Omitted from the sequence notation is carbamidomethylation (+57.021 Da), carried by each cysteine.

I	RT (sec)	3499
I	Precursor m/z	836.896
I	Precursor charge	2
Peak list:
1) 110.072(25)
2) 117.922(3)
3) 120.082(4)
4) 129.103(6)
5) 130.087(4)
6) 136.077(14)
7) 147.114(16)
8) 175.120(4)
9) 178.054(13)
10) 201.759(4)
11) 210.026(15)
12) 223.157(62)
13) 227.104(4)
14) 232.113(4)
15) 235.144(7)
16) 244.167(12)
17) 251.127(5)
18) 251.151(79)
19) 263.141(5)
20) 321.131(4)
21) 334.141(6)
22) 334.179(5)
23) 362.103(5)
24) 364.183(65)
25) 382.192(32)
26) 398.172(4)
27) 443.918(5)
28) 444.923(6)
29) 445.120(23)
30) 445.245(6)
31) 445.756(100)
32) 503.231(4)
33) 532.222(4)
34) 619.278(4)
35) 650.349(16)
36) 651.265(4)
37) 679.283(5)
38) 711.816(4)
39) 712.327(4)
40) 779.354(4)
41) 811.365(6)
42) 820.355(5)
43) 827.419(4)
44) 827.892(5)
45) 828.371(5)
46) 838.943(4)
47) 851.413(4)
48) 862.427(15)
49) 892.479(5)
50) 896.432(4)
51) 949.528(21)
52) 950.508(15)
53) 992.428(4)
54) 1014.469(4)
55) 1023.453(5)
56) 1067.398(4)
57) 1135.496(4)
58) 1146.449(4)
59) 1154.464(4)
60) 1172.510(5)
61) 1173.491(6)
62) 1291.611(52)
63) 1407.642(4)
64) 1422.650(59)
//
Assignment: HIMPSMNPDGFEAVK
Confidence: more likely than not
Peak assignments: 110.072 immonium H | 120.082 immonium F | 129.103 y1-H2O | 130.087 y1-NH3 | 147.114 y1 | 223.157 a2 | 251.151 b2 | 334.141 int. GFE | 364.183 b3-H2O | 382.192 b3 | 532.222 b10-NH3 2+ | 650.349 y6 | 711.816 y13 2+ | 811.365 b7 | 827.892 prec-H2O 2+ | 828.371 prec-NH3 2+ | 862.427 y8 | 1023.453 b9 | 1291.611 y12 | 1422.650 y13

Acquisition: The biological material was derived from Homo sapiens. Experimental condition: material: tracheal aspirate; clinical group: intubated premature infant with lung injury. Protein digestion was performed with trypsin. MS2 spectra: HCD, acquired on Q Exactive.